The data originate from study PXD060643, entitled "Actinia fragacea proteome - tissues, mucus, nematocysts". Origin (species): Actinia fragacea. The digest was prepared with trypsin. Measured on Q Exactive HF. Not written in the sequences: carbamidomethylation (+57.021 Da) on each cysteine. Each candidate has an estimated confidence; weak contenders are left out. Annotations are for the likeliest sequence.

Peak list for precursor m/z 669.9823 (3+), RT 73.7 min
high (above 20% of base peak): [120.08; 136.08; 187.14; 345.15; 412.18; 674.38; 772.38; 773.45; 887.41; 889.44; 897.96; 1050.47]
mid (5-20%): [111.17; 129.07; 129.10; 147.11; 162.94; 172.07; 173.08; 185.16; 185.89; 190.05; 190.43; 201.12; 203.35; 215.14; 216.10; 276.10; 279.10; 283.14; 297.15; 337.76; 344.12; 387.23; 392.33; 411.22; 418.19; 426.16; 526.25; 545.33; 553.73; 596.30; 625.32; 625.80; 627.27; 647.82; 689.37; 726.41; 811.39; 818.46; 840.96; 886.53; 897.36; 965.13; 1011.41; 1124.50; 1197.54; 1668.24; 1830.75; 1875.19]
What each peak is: [(147.11, "y1 +K"), (411.22, "y3 +TY"), (526.25, "y4 +D"), (625.32, "y5 +V"), (772.38, "y6 +F"), (887.41, "y7 +D"), (1050.47, "y8 +Y"), (1197.54, "y9 +F"), (216.10, "b2 +TN"), (627.27, "b6"), (811.39, "b8 +LA"), (129.10, "y1-H2O"), (297.15, "internal-PAQ"), (412.18, "internal-PAQD"), (426.16, "internal-FYD"), (596.30, "internal-PAQDLA"), (120.08, "imm. F"), (136.08, "imm. Y")]
Best candidate: TNPAQDLAFYDFVDTYK (confidence 99%)
Modifications: none
Formula: C93H130N20O30
Calculated mass: 2006.9262 Da
Precursor error: -0.5 ppm
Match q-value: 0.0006
From protein: tRNA wybutosine-synthesizing protein 5-like (LOC116302340, A0A6P8IL35)
Measured neutral mass: 2006.925 Da